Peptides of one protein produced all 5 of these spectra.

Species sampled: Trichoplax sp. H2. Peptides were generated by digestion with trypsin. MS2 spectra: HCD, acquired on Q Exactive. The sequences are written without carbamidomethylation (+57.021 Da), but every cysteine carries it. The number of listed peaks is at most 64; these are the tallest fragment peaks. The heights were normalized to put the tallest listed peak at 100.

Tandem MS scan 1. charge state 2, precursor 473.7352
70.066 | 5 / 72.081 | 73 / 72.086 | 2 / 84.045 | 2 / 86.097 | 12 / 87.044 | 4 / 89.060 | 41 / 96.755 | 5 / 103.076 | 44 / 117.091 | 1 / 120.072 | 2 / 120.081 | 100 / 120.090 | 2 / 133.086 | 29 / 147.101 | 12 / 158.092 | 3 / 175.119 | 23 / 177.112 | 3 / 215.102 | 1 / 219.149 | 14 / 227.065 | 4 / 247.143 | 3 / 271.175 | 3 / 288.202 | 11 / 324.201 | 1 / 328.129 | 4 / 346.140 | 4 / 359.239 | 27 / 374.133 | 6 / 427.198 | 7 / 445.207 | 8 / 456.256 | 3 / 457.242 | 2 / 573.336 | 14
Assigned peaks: 72.08 is imm. V | 84.05 is a1 | 86.10 is imm. L/I | 120.08 is imm. F | 158.09 is y1-NH3 | 175.12 is y1 | 215.10 is int. VD | 219.15 is int. FV-CO | 227.07 is b2 | 247.14 is int. FV | 271.18 is y2-NH3 | 288.20 is y2 | 346.14 is a3 | 359.24 is y3 | 374.13 is b3 | 456.26 is y4-H2O | 457.24 is y4-NH3 | 573.34 is y5
Rank 1: (pyro)-QDFVDALR
Assignment confidence: 0.99
Lower-ranked matches: none

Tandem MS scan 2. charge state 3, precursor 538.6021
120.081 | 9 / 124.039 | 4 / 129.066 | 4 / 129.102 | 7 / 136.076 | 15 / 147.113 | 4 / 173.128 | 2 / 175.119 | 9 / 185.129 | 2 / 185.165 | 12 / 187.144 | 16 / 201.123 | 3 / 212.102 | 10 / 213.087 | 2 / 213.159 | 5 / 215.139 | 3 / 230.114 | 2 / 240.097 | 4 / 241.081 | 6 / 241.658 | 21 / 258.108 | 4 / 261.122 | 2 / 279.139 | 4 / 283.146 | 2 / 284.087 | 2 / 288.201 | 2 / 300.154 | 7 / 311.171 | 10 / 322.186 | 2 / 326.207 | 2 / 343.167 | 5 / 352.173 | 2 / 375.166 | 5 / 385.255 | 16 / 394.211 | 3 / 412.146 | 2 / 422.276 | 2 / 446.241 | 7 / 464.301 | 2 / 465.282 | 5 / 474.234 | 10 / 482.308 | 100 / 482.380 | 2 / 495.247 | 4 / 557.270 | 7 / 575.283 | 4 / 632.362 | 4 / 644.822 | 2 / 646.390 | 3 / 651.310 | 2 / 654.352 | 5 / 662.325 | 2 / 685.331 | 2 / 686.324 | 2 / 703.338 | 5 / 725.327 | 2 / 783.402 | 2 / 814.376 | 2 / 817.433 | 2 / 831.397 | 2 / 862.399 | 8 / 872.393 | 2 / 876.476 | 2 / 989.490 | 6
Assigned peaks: 136.08 is imm. Y | 173.13 is int. VT-CO | 175.12 is y1 | 201.12 is int. VT | 212.10 is int. PN | 213.09 is int. DP | 230.11 is int. TQ | 240.10 is int. QE-H2O | 241.66 is y4++ | 258.11 is int. QE | 261.12 is b2 | 288.20 is y2 | 311.17 is int. PNV | 375.17 is b3 | 385.26 is y3 | 446.24 is a4 | 465.28 is y4-NH3 | 474.23 is b4 | 482.31 is y4 | 557.27 is b5-H2O | 575.28 is b5 | 654.35 is y6 | 685.33 is b6-H2O | 686.32 is b6-NH3 | 703.34 is b6 | 783.40 is y7 | 814.38 is b7-NH3 | 831.40 is b7
Rank 1: YPNVTQQEGDPPIR
Assignment confidence: 0.98
Lower-ranked matches: none

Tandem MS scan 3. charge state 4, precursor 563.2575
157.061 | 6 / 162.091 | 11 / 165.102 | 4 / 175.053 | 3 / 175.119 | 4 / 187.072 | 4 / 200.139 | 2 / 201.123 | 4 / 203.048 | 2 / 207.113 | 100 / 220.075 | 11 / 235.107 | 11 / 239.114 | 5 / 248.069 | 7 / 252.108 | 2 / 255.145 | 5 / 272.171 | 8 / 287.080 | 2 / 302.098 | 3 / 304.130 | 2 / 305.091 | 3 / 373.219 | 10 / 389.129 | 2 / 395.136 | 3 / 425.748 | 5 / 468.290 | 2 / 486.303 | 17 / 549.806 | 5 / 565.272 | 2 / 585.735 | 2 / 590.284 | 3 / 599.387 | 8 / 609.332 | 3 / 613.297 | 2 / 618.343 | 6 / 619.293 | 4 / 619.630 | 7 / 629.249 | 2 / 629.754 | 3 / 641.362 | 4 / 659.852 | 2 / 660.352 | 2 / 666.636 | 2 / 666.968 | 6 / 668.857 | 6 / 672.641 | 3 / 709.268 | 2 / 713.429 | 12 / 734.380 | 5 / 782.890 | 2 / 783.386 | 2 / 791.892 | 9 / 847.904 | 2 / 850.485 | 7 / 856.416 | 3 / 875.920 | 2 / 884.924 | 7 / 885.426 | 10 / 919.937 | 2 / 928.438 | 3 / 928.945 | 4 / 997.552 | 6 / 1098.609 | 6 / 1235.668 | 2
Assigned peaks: 175.12 is y1 | 187.07 is int. GE | 207.11 is a2 | 220.08 is int. CS-CO | 235.11 is b2 | 239.11 is int. TH | 248.07 is int. CS | 252.11 is int. HN | 255.15 is y2-NH3 | 272.17 is y2 | 287.08 is int. CSG-H2O | 302.10 is int. GED | 305.09 is int. CSG | 373.22 is y3 | 389.13 is int. SGED | 395.14 is b3 | 425.75 is y7++ | 468.29 is y4-H2O | 486.30 is y4 | 549.81 is y9++ | 590.28 is y15+++ | 599.39 is y5 | 609.33 is y10-H2O++ | 618.34 is y10++ | 619.29 is y16+++ | 619.63 is y16+++ iso1 | 659.85 is y11-H2O++ | 660.35 is y11-NH3++ | 668.86 is y11++ | 672.64 is y17+++ | 713.43 is y6 | 734.38 is y12++ | 782.89 is y13-H2O++ | 783.39 is y13-NH3++ | 791.89 is y13++ | 847.90 is y14-NH3++ | 850.49 is y7 | 856.42 is y14++ | 875.92 is y15-H2O++ | 884.92 is y15++ | 885.43 is y15++ iso1 | 919.94 is y16-NH3++ | 928.44 is y16++ | 928.95 is y16++ iso1 | 997.55 is y8 | 1098.61 is y9 | 1235.67 is y10
Rank 1: SFCSGEDMTHTFHNLLTPR
Assignment confidence: 0.99
Lower-ranked matches: none

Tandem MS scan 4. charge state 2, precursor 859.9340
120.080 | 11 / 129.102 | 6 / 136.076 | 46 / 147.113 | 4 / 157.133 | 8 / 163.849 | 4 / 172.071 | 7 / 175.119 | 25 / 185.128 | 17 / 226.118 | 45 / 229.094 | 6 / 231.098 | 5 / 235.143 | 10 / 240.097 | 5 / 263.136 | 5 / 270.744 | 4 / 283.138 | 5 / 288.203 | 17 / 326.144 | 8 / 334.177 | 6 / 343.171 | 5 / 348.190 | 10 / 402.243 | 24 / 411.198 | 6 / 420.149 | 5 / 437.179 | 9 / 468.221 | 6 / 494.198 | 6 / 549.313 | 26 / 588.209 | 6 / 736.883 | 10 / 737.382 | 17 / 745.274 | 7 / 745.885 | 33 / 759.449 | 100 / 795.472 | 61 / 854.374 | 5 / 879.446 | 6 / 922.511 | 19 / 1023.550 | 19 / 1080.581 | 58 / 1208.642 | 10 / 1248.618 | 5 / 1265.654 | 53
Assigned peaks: 120.08 is imm. F | 136.08 is imm. Y | 172.07 is b2 | 175.12 is y1 | 226.12 is int. PQ | 229.09 is b3 | 283.14 is int. GPQ | 288.20 is y2 | 326.14 is b4 | 402.24 is y3 | 411.20 is int. PQGQ | 437.18 is b5-NH3 | 468.22 is int. PQGQG | 494.20 is b6-NH3 | 549.31 is y4 | 736.88 is y13-H2O++ | 737.38 is y13-NH3++ | 745.89 is y13++ | 759.45 is y6 | 922.51 is y7 | 1023.55 is y8 | 1080.58 is y9 | 1208.64 is y10 | 1248.62 is y11-NH3 | 1265.65 is y11
Rank 1: NGGPQGQGTYPIFNLR
Assignment confidence: 0.99
Lower-ranked matches: none

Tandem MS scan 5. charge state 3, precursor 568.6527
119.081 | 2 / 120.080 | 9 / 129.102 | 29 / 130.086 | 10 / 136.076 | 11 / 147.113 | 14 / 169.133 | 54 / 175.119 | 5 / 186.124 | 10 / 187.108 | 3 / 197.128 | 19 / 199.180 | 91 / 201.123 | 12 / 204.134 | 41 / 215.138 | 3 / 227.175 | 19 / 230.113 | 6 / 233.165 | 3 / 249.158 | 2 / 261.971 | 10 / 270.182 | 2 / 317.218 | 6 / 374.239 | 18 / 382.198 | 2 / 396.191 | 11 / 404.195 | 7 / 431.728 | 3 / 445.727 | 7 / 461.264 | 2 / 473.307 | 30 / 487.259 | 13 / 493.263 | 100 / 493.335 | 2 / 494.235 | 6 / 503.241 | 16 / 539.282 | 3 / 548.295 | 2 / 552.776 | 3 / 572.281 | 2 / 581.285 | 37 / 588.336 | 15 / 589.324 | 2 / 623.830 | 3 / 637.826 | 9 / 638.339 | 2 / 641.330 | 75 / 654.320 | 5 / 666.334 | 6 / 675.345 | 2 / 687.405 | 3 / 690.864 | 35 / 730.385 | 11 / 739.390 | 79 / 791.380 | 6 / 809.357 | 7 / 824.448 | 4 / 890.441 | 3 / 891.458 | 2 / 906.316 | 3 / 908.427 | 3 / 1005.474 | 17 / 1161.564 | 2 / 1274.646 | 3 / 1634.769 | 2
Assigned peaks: 129.10 is y1-H2O | 130.09 is y1-NH3 | 147.11 is y1 | 169.13 is int. PV-CO | 186.12 is y2-H2O | 187.11 is y2-NH3 | 197.13 is int. PV | 199.18 is a2 | 204.13 is y2 | 227.18 is b2 | 270.18 is int. VGI | 317.22 is y3 | 374.24 is y4 | 473.31 is y5 | 493.26 is y14+++ | 548.30 is y10++ | 588.34 is y6 | 641.33 is y12++ | 654.32 is int. PVGERD | 687.41 is y7 | 690.86 is y13++ | 730.39 is y14-H2O++ | 739.39 is y14++
Rank 1: LLPVGERDHVDVGIGK
Assignment confidence: 0.99
Lower-ranked matches: none

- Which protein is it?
  Metallo-beta-lactamase domain-containing protein (TRIADDRAFT_37642, B3RTI2, Trichoplax adhaerens).

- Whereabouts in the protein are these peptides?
  QDFVDALR (27-34), YPNVTQQEGDPPIR (149-162), LLPVGERDHVDVGIGK (225-240), SFCSGEDMTHTFHNLLTPR (294-312), NGGPQGQGTYPIFNLR (540-555).

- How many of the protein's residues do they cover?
  They account for 73 of the protein's 697 residues (10%).